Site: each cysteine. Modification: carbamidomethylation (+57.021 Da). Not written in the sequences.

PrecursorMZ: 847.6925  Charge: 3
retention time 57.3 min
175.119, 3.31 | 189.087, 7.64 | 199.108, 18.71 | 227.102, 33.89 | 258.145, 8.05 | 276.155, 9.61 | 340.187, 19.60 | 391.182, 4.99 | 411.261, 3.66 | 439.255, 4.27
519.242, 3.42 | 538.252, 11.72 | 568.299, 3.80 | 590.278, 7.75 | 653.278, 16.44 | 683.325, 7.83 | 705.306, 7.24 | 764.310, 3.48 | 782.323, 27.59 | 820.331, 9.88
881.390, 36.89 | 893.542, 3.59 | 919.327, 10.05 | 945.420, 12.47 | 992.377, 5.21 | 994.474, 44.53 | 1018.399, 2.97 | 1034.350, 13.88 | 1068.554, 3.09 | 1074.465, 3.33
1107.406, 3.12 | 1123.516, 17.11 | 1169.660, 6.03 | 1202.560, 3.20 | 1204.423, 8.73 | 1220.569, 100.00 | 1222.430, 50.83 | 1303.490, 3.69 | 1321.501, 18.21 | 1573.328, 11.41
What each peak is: 189.087 is b(2); 199.108 is internal-PE-28; 227.102 is internal-PE; 258.145 is y(2)-18; 276.155 is y(2); 340.187 is internal-PEL; 391.182 is y(3); 439.255 is internal-VPEL; 519.242 is b(5); 538.252 is y(4); 568.299 is internal-PELVE; 590.278 is b(6); 653.278 is y(5); 683.325 is internal-PELVED; 705.306 is b(7); 764.310 is y(6)-18; 782.323 is y(6); 820.331 is b(8); 881.390 is y(7); 992.377 is b(10); 994.474 is y(8); 1107.406 is b(11); 1123.516 is y(9); 1202.560 is y(10)-18; 1204.423 is b(12)-18; 1220.569 is y(10); 1222.430 is b(12); 1303.490 is b(13)-18; 1321.501 is b(13)
ID: TSDSKADDGDDDVPELVEDFDEK (very high)
PTMs: none
Molecular formula: C104H157N25O49
Calculated mass: 2540.0562 Da
Precursor error: -0.2 ppm
Cleavages seen: 17 of 22
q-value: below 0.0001
Protein match: Transcription factor BTF3 (G4VLL3)
Location: 129-151
Neutral mass: 2540.056 Da

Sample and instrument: Sample from Schistosoma mansoni. The sample: material: esophageal fragment; time: adult, 45 days after mouse infection. Cleaved with trypsin.